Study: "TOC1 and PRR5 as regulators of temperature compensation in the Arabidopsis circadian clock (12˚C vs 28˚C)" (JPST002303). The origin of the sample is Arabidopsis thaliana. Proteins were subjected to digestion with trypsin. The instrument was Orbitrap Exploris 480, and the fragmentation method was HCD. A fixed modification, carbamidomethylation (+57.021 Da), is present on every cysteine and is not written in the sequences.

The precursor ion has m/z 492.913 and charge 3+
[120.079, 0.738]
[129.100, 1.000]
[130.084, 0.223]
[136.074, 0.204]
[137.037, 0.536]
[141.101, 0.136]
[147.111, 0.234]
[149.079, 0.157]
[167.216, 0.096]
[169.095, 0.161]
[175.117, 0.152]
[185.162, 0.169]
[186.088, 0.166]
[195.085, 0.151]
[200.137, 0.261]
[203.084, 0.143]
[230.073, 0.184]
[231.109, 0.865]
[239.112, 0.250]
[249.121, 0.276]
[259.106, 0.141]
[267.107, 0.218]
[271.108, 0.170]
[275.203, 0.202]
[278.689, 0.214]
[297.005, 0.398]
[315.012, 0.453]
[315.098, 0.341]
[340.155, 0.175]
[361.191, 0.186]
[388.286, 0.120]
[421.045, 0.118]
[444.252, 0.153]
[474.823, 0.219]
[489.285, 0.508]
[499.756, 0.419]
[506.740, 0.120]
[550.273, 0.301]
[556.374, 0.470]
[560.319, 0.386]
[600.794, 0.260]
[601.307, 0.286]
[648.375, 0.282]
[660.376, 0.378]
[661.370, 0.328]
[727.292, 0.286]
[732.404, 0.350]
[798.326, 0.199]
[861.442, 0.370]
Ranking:
#1 EFTTHEATAWRK 0.99
PTMs: none
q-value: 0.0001
Measured neutral mass: 1475.717 Da
Residues whose order the peaks leave open: E1-F2, W10-R11
Peak identities: y(1)+ 147.111; y(3)+ 489.285; y(4)+ 560.319; y(5)+ 661.370; y(6)+ 732.404; y(7)+ 861.442; y(8)++ 499.756; y(9)++ 550.273; y(10)++ 600.794; y(1)-H2O+ 129.100; y(1)-NH3+ 130.084; b(2)-H2O+ 259.106; b(6)-H2O+ 727.292; b(7)-H2O+ 798.326; a(2)+ 249.121; TTH internal 340.155; Imm-F 120.079